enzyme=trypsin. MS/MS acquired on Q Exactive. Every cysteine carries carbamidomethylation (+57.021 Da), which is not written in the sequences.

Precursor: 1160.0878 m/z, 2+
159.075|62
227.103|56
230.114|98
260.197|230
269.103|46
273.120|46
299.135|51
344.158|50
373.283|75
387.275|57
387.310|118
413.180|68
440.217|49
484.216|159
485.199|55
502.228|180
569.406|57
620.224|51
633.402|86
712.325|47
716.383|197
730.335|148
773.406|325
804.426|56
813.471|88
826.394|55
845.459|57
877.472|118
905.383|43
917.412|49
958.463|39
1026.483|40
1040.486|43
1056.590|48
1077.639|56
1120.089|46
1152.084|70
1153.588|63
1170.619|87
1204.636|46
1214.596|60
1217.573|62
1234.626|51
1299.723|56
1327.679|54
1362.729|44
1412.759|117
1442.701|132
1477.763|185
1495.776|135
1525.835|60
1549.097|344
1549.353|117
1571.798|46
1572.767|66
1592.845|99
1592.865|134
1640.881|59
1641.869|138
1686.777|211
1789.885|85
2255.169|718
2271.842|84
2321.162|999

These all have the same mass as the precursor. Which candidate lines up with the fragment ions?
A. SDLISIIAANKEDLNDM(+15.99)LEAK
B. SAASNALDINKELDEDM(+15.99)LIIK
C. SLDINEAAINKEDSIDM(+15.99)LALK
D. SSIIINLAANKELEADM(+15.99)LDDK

Selected: B, SAASNALDINKELDEDM(+15.99)LIIK. Counting the matched b and y ions gives 1 for A, 15 for B, 1 for C and 0 for D.

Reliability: very high, 99%
Peak labels:
b(2)+	159.075
b(3)+	230.114
y(2)+	260.197
internal-ASN	273.120
b(4)-H2O+	299.135
internal-AASN	344.158
y(3)+	373.283
b(5)-H2O+	413.180
b(6)-H2O+	484.216
b(6)-NH3+	485.199
b(6)+	502.228
y(5)-CH4SO+	569.406
y(5)+	633.402
b(8)-H2O+	712.325
b(8)+	730.335
y(7)-CH4SO+	813.471
b(9)-NH3+	826.394
y(7)+	877.472
b(17)++	917.412
b(12)+	1214.596
y(10)+	1234.626
b(13)+	1327.679
y(11)+	1362.729
y(12)-CH4SO+	1412.759
b(14)+	1442.701
y(14)-CH4SO+	1640.881
b(16)+	1686.777
Probably co-isolated: KGLVTEPLKEYCEQNPPPNEVVAIGPPIMMK/3 at m/z 1160.27, with y(6)+ 716.383, y(7)+ 773.406, y(10)+ 1056.590, y(15)+ 1592.865, b(15)+ 1789.885